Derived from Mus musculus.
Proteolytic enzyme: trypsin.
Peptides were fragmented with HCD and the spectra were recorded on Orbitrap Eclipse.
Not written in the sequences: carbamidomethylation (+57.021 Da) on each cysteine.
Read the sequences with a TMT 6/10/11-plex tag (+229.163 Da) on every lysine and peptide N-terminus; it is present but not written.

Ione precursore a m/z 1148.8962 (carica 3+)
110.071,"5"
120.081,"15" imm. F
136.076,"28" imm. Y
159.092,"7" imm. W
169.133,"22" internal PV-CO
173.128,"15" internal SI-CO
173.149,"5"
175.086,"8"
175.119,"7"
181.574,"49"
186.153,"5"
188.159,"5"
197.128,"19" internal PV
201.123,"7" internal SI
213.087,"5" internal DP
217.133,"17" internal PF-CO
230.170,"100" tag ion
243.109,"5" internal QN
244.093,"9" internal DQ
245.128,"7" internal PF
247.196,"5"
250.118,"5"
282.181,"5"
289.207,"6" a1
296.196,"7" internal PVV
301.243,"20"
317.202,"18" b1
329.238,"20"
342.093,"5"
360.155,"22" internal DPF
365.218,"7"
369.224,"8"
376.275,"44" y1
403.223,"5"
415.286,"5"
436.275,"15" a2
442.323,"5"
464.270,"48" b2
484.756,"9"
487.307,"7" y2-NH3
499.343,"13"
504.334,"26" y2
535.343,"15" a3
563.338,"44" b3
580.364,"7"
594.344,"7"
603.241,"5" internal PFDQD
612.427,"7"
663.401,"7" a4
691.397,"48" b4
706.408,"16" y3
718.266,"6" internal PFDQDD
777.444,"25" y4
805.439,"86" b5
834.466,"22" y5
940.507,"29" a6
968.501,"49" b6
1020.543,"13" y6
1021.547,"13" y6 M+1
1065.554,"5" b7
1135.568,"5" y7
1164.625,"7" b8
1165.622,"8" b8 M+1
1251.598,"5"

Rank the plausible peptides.
SFVQNYPVVSIEDPFDQDDWGAW(+15.99)QK (high, 90%)

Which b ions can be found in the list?
b1, b2, b3, b4, b5, b6, b7 and b8.

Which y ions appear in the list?
y1, y2, y3, y4, y5, y6 and y7.

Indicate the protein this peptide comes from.
Alpha-enolase (Eno1, P17182), residues 282 to 306.